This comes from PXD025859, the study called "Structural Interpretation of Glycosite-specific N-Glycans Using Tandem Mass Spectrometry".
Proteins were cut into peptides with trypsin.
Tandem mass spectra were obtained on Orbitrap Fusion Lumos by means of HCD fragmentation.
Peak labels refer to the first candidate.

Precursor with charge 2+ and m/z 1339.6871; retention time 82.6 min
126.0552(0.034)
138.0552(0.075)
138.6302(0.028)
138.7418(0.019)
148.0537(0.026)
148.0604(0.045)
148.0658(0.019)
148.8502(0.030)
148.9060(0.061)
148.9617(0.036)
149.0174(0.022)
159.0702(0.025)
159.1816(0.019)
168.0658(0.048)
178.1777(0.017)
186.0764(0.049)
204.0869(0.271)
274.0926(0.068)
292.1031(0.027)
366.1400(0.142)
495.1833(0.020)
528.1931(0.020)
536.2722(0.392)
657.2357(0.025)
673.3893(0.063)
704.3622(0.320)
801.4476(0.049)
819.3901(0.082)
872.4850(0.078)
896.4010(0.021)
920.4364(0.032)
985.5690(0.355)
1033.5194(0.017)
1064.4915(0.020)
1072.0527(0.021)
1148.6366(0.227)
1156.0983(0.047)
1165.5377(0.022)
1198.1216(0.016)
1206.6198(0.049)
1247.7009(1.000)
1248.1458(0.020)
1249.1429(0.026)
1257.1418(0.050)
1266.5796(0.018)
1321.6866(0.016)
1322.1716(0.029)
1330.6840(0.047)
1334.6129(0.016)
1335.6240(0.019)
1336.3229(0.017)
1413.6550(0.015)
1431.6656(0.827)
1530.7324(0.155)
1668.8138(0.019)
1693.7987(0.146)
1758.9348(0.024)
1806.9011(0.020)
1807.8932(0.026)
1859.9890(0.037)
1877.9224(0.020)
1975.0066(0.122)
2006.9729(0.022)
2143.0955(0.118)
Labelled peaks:
mz,ion
536.2722,y5+
704.3622,y7+ +PA
819.3901,y8+ +D
920.4364,y9+ +T
1033.5194,y10+ +L
1334.6129,y13+ +ADD
1431.6656,y14+ +P
1530.7324,y15+ +V
1693.7987,y16+ +Y
1877.9224,y18+ +AI
673.3893,b7+
801.4476,b8+ +Q
872.4850,b9+ +A
985.5690,b10+ +I
1148.6366,b11+ +Y
1247.7009,b12+ +V
1758.9348,b17+
1859.9890,b18+ +T
1975.0066,b19+ +D
2143.0955,b21+ +PA
1072.0527,b21++
1156.0983,b23++ +PA
1206.6198,b24++ +T
1257.1418,b25++ +T
1413.6550,y14-H2O+
1248.1458,b25-H2O++
1330.6840,p-H2O++
1335.6240,y13+ iso1
ID: KGSITSVQAIYVPADDLTDPAPATTF 0.99
Calculated mass: 2677.3487 Da
Precursor error: +4.1 ppm
Share of listed intensity explained: 76%
Residues the ladder does not order: K1-V7, A14-D16, P20-A21, P22-A23